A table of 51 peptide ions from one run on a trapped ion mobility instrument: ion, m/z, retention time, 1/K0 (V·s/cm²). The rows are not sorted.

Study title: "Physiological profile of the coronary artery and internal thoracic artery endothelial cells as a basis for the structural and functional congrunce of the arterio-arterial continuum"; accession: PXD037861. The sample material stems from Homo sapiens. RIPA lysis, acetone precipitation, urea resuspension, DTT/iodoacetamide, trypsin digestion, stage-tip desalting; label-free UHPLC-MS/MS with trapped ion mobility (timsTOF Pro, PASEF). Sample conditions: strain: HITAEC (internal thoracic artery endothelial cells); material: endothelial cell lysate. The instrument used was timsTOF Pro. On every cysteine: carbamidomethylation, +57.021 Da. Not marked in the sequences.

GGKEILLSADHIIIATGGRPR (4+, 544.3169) RT 26.5 min; 1/K0 = 0.863
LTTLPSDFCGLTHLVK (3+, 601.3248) RT 33.3 min; 1/K0 = 0.898
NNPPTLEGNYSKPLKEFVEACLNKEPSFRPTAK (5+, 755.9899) RT 32.8 min; 1/K0 = 0.993
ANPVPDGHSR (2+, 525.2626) RT 7.0 min; 1/K0 = 0.876
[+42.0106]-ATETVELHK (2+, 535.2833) RT 13.4 min; 1/K0 = 0.861
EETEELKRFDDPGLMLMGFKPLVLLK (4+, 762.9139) RT 42.5 min; 1/K0 = 1.053
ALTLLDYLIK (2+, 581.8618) RT 42.5 min; 1/K0 = 0.929
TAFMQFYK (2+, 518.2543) RT 24.9 min; 1/K0 = 0.876
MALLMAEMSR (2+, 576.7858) RT 28.3 min; 1/K0 = 0.910
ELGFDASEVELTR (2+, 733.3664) RT 27.8 min; 1/K0 = 1.029
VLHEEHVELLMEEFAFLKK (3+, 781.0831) RT 37.2 min; 1/K0 = 1.050
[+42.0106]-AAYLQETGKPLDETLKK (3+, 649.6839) RT 24.0 min; 1/K0 = 0.900
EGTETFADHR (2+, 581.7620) RT 8.7 min; 1/K0 = 0.896
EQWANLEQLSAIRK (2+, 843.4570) RT 27.5 min; 1/K0 = 1.117
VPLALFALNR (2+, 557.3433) RT 34.4 min; 1/K0 = 0.881
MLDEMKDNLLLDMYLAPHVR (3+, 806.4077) RT 38.8 min; 1/K0 = 1.069
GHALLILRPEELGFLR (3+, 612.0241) RT 34.2 min; 1/K0 = 0.926
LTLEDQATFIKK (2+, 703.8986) RT 21.4 min; 1/K0 = 1.042
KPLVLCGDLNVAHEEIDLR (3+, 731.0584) RT 27.9 min; 1/K0 = 1.025
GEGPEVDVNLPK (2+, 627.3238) RT 20.6 min; 1/K0 = 0.948
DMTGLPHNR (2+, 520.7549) RT 10.5 min; 1/K0 = 0.872
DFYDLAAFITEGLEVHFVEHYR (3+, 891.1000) RT 47.2 min; 1/K0 = 1.104
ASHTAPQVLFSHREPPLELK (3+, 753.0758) RT 22.5 min; 1/K0 = 1.048
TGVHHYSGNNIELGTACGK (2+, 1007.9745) RT 12.2 min; 1/K0 = 1.167
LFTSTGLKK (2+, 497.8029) RT 12.0 min; 1/K0 = 0.877
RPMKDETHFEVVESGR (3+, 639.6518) RT 12.3 min; 1/K0 = 0.866
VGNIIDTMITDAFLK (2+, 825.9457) RT 46.8 min; 1/K0 = 1.096
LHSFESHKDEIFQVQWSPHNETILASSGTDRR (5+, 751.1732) RT 25.5 min; 1/K0 = 1.021
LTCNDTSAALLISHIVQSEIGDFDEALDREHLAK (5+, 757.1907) RT 46.9 min; 1/K0 = 0.981
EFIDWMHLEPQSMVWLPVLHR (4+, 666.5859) RT 46.2 min; 1/K0 = 0.945
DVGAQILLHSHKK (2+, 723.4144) RT 13.9 min; 1/K0 = 1.039
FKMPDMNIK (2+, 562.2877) RT 22.9 min; 1/K0 = 0.902
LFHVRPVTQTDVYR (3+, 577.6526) RT 18.5 min; 1/K0 = 0.862
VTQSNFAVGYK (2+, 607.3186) RT 16.0 min; 1/K0 = 0.922
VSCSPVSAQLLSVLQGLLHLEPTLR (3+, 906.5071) RT 47.3 min; 1/K0 = 1.122
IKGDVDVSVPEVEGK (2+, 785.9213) RT 18.9 min; 1/K0 = 1.053
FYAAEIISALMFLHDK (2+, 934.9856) RT 46.9 min; 1/K0 = 1.270
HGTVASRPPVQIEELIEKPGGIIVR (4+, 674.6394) RT 30.6 min; 1/K0 = 0.997
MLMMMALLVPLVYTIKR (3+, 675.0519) RT 47.2 min; 1/K0 = 1.003
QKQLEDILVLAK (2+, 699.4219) RT 27.8 min; 1/K0 = 1.058
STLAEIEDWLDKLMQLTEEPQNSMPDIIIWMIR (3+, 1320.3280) RT 47.8 min; 1/K0 = 1.247
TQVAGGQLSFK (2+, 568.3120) RT 17.2 min; 1/K0 = 0.912
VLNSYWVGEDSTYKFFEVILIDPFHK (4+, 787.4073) RT 46.8 min; 1/K0 = 1.021
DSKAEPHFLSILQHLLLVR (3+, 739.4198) RT 45.4 min; 1/K0 = 1.016
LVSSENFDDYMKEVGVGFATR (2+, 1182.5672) RT 35.5 min; 1/K0 = 1.275
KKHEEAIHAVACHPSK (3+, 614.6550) RT 6.4 min; 1/K0 = 0.871
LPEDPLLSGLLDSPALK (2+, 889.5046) RT 42.4 min; 1/K0 = 1.164
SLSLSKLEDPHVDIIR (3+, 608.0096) RT 27.1 min; 1/K0 = 0.956
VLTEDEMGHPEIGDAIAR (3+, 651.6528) RT 22.7 min; 1/K0 = 0.890
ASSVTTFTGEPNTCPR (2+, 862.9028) RT 16.6 min; 1/K0 = 1.073
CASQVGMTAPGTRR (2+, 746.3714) RT 9.8 min; 1/K0 = 1.037